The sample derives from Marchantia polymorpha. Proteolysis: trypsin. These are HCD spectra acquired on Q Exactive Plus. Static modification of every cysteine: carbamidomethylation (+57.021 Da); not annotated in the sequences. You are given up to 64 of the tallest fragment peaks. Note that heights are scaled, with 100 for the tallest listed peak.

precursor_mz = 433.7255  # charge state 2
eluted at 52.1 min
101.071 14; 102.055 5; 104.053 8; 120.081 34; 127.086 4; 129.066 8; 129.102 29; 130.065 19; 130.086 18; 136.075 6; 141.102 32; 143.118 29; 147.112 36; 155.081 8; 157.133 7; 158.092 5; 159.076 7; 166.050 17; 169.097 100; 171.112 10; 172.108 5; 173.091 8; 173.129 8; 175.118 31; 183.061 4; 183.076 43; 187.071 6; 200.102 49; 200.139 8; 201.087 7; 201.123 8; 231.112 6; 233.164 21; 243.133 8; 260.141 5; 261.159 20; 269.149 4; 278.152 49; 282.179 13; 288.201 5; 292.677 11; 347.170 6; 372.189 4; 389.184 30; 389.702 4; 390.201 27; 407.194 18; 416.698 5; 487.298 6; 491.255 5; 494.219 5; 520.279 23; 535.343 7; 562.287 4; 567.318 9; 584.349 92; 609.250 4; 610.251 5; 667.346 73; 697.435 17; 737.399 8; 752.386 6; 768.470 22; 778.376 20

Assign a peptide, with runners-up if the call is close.
AQFLEMK (prob. 0.99)

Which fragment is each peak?
101.071 (immonium Q), 102.055 (immonium E), 104.053 (immonium M), 120.081 (immonium F), 129.102 (y1-18), 130.086 (y1-17), 147.112 (y1), 172.108 (a2), 183.076 (b2-17), 200.102 (b2), 260.141 (y2-18), 278.152 (y2), 347.170 (b3), 372.189 (int. FLE-18), 389.184 (y3-18), 390.201 (int. FLE), 407.194 (y3), 520.279 (y4), 667.346 (y5), 778.376 (y6-17)